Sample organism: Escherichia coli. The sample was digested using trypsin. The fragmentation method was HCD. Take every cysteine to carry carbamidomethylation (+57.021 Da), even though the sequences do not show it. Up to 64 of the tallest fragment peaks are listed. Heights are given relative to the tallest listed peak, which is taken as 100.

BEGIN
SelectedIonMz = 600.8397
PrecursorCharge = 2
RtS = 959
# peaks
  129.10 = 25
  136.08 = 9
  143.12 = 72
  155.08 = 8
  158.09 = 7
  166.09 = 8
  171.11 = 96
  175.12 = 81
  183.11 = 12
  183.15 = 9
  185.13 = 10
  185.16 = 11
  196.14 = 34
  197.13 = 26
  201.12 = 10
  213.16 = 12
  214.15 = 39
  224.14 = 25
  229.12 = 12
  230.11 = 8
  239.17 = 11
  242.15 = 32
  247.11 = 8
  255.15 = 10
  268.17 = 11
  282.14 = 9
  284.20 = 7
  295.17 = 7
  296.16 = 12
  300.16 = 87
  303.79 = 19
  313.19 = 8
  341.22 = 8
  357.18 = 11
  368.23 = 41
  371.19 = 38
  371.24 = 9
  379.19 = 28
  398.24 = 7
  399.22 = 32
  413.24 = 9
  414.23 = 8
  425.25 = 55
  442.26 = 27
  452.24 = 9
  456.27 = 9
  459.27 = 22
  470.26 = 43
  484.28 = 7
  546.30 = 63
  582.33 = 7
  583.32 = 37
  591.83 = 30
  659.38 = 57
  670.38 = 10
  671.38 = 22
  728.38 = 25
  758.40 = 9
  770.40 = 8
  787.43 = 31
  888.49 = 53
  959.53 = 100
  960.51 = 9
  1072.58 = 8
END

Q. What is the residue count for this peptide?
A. Peptide length = 11 residues.

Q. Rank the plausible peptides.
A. QLATQLSGVQR
Estimated probability: 99%

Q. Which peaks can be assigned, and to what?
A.
959.53,y9
175.12,y1
546.30,y5
659.38,y6
888.49,y8
214.15,a2
242.15,b2
787.43,y7
591.83,p-H2O++
224.14,b2-H2O
459.27,y4
296.16,b3-NH3
770.40,y7-NH3
414.23,b4
313.19,b3
158.09,y1-NH3
295.17,b3-H2O